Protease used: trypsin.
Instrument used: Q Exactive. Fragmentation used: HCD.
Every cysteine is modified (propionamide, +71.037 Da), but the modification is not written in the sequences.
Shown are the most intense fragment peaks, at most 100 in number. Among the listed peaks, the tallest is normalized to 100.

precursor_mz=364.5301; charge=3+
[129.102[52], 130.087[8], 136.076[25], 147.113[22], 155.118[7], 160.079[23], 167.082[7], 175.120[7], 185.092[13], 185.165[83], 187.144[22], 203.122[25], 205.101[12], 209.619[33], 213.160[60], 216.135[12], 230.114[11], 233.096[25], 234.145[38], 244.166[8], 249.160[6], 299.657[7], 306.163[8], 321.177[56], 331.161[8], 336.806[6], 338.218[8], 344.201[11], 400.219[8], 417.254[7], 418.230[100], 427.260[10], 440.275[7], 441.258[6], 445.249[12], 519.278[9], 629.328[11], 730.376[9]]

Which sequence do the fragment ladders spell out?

Precursor neutral mass is 1090.568 Da (m/z 364.5301, charge state 3+).

Starting from water plus a proton (19.018), the y series reads from the C-terminus:
y1 147.113: +128.095 = K
y2 234.145: +87.032 = S
y3 321.177: +87.032 = S
y4 418.230: +97.053 = P
y5 519.278: +101.048 = T
Last y ion to whole peptide (MH+): 572.30 = a gap (residues unknown)

b ions read from the N-terminal end; the starting point is a proton (1.007):
b2 213.160: +212.153 = maybe L/I + V; order not shown
b3 344.201: +131.041 = M
b4 445.249: +101.048 = T

b 445.249 plus y 519.278 differs from the neutral mass plus two protons by 128.06 = Q

Putting the steps together: (212.153 Da)MTQTPSSK. This is not a full sequence.

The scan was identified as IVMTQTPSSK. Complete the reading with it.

212.153 = IV (calculated 212.152)
The peptide's calculated mass is 1090.569 Da.

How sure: 99%
Marked peaks:
y1 +K: 147.113
y2 +S: 234.145
y3 +S: 321.177
y4 +P: 418.230
y4++: 209.619
y5 +T: 519.278
b2 +IV: 213.160
b3 +M: 344.201
b4 +T: 445.249
y1-H2O: 129.102
y1-NH3: 130.087
y2-H2O: 216.135
y4-H2O: 400.219
y6-H2O: 629.328
y7-H2O: 730.376
a2: 185.165
a4: 417.254
internal PS-H2O: 167.082
internal PS: 185.092
internal MT-CO: 205.101
internal TQ: 230.114
internal MT: 233.096
internal TQT: 331.161